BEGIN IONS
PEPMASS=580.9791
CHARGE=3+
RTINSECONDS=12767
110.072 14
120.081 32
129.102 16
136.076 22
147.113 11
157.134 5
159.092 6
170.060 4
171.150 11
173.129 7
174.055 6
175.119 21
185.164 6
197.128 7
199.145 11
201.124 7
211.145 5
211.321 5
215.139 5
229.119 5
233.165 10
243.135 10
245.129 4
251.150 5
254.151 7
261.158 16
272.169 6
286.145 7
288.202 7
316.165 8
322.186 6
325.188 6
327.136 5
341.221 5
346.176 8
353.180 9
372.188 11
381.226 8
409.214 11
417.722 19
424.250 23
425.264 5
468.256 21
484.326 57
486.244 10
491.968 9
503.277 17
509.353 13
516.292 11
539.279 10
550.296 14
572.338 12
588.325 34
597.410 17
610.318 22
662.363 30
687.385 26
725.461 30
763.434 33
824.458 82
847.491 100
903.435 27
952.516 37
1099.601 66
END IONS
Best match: ASIEQLFQHVYLHR, high
Monoisotopic mass: 1739.9107 Da | Precursor error: +2.7 ppm | Bonds covered: 6 of 13 | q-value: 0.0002 | Protein's organism: Toxoplasma gondii
Ions assigned: 824.458: y6+; 952.516: y7+; 588.325: y4+; 120.081: immonium F; 662.363: y10-NH3++; 136.076: immonium Y; 175.119: y1+; 110.072: immonium H; 550.296: y8++; 254.151: b3-H2O+; 425.264: y3+

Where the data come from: Species listed for the study: Homo sapiens and Toxoplasma gondii RH. Proteins were subjected to digestion with trypsin. Spectrometer: Q Exactive HF.